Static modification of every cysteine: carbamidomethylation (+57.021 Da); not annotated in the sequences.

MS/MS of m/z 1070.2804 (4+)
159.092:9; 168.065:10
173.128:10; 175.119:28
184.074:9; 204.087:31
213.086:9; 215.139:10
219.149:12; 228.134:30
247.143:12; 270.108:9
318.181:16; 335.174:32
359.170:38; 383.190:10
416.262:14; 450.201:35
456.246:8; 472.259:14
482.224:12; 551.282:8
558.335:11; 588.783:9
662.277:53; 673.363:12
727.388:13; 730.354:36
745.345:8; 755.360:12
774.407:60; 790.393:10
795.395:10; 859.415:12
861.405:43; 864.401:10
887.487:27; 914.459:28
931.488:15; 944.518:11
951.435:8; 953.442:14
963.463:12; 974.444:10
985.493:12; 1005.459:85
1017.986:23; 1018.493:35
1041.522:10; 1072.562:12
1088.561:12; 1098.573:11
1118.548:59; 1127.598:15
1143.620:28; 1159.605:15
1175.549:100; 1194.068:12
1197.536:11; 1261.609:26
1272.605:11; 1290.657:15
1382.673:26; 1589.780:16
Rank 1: VFALNSGLEPVTDSINVEIMNPDGITLLQEDYKPDN[Deamidated]GMK, 90%
Elemental formula: C187H297N45O65S2 | Cleavages seen: 9 of 38 | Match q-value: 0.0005 | Protein: LOW QUALITY PROTEIN: complement C3 (LOC106586139, A0A1S3PMF1) | Location: 150-188 | Precursor neutral mass: 4277.092 Da
Ion assignments: y6 at 662.28 | y18^2 13C at 1018.49 | y4 at 450.20 | y3 at 335.17 | b9-NH3 at 914.46 | y18^2 at 1017.99 | b3 at 318.18 | b11 at 1127.60 | b9 at 931.49 | y8 at 953.44 | a2 at 219.15 | b2 at 247.14 | int(PDGI) at 383.19 | int(PDG) at 270.11 | int(INVE) at 456.25

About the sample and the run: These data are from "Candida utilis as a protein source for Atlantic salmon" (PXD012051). Origin (species): Salmo salar. Plasma diluted to 40 µg protein, in-solution trypsin digestion, ZipTip C18 cleanup; nanoLC on 50 cm Acclaim PepMap C18 coupled to Q Exactive, DDA top-10 HCD, label-free MS1 quantification with MaxQuant. Experimental condition: material: blood plasma. The peptides come from proteins digested with trypsin. Instrument used: Q Exactive.